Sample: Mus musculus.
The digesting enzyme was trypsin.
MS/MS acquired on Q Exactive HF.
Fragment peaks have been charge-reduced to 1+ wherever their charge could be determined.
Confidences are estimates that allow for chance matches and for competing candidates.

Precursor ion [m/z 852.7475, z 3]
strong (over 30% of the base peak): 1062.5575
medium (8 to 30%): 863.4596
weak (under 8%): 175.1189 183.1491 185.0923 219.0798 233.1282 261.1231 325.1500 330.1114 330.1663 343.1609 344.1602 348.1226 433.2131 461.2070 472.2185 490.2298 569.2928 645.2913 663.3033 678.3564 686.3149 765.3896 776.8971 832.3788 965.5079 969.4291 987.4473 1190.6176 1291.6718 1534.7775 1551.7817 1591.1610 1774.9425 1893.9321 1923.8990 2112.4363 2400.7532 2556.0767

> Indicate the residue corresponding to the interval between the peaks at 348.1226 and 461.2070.
A gap of 113.0844 fits leucine or isoleucine (L/I), residue mass 113.0841.

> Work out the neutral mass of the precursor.
The expression (m/z − 1.00728) × 3 evaluates to 2555.221 Da.

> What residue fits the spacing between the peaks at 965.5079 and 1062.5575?
Gap 97.0496: proline (P), residue mass 97.0528.

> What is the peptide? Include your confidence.
MSEITTPSSAPYTQPLSSNEIFR
Reliability: high

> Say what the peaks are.
175.12: y1
185.09: internal PS
219.08: b2
233.13: internal PY-CO
261.12: internal PY
330.11: b3-H2O
330.17: internal SEI
343.16: internal PSSA
348.12: b3
433.21: a4
461.21: b4
490.23: internal PYTQ
645.29: b6-H2O
663.30: b6
678.36: y5
765.39: y6
965.51: y8
987.45: b10-H2O
1062.56: y9
1190.62: y10
1291.67: y11
1551.78: y13
1893.93: y17

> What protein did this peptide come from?
DNA-directed RNA polymerase III subunit RPC3 (Polr3c, Q9D483), residues 272 to 294.